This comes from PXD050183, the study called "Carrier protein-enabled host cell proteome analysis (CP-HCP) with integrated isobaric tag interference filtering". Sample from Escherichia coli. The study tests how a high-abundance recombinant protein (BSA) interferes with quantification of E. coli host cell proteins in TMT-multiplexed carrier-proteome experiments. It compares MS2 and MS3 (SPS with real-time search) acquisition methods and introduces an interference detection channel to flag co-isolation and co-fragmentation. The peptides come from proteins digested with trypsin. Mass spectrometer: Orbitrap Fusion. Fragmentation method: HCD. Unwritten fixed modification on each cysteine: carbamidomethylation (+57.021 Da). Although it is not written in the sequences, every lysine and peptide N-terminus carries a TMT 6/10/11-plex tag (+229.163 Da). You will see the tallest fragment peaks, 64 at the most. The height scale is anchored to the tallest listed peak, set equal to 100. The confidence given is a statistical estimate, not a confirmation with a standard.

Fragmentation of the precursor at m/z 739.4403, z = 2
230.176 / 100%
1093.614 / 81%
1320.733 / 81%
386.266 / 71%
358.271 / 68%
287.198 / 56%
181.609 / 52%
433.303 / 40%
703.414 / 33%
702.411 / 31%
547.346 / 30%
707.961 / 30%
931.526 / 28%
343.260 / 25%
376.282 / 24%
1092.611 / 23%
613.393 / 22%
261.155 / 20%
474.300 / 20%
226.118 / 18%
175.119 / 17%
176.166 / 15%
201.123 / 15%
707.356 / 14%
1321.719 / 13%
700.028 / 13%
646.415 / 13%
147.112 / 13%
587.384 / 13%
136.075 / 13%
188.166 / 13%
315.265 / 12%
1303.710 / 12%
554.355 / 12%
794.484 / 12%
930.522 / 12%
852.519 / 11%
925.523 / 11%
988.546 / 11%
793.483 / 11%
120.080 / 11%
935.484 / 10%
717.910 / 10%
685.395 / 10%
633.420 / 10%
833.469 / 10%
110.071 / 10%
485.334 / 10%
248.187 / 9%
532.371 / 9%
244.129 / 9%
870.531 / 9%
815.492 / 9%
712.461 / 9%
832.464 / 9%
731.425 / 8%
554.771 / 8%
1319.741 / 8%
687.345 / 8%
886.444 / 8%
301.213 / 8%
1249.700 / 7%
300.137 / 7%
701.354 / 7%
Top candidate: GVPAMFVNGK (confidence 0.99)
Theoretical neutral mass: 1476.8529 Da
Precursor error: +8.9 ppm
Intensity explained: 31%
Bonds covered: 8 of 9
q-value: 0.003
Species: Escherichia coli
Order taken from the database: P3-A4
Fragment annotation: 386.266 (b2); 358.271 (a2); 287.198 (b1); 433.303 (y2); 547.346 (y3); 931.526 (b7); 376.282 (y1); 1092.611 (y8); 646.415 (y4); 554.355 (b4); 793.483 (y5); 120.080 (imm. F); 685.395 (b5); 832.464 (b6)
Likely co-fragmented peptide: AIAQVGTISANSDETVGK, charge 3, m/z 740.42; its peaks: 485.334 (b3); 532.371 (y3); 613.393 (b4); 633.420 (y4); 712.461 (b5); 870.531 (b7)